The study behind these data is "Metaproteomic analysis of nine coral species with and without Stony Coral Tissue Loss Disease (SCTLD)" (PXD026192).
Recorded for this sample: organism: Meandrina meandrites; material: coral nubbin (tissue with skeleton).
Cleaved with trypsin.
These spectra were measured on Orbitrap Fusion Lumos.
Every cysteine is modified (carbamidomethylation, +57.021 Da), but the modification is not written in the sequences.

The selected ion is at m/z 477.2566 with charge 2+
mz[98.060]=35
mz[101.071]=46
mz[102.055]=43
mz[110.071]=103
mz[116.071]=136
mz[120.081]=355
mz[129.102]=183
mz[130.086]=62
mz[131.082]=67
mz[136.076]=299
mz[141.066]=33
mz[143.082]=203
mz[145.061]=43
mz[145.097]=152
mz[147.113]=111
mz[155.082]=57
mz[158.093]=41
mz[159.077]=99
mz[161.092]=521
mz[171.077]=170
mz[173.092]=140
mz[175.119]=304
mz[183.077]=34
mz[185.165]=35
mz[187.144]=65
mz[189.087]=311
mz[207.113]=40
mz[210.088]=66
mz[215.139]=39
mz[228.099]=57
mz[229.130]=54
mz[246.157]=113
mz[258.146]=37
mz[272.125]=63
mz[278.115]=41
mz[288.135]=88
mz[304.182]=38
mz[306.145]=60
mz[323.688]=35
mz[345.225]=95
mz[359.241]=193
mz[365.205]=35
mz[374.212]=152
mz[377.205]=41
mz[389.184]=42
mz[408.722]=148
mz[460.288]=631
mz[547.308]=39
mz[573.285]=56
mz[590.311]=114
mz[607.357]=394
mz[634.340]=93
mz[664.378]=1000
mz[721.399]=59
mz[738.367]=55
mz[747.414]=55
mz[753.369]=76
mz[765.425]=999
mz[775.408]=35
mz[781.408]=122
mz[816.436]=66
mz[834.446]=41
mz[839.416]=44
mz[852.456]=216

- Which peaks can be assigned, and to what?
  * 175.119 = y1 +R
* 246.157 = y2 +A
* 359.241 = y3 +I
* 460.288 = y4 +T
* 607.357 = y5 +F
* 304.182 = y5²⁺
* 664.378 = y6 +G
* 765.425 = y7 +T
* 852.456 = y8 +S
* 189.087 = b2 +TS
* 158.093 = y1-NH3
* 229.130 = y2-NH3
* 323.688 = y6-H2O²⁺
* 747.414 = y7-H2O
* 374.212 = y7-H2O²⁺
* 834.446 = y8-H2O
* 171.077 = b2-H2O
* 272.125 = b3-H2O
* 161.092 = a2
* 131.082 = int TG-CO
* 141.066 = int TG-H2O
* 159.077 = int TG
* 187.144 = int TI-CO
* 215.139 = int TI
* 288.135 = int TGF-H2O
* 306.145 = int TGF
* 120.081 = imm F

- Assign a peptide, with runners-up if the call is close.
  TSTGFTIAR, probability 0.99

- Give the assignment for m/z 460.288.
  The ion y4 gives the peak at m/z 460.288; it corresponds to the last 4 residues (TIAR), charge 1+.

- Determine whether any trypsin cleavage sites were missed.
  Missed cleavages: none.

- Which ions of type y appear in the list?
  y1, y2, y3, y4, y5, y6, y7 and y8.

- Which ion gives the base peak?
  The peak at m/z 664.378 is assigned to y6, which represents the last 6 residues (GFTIAR), charge 1+.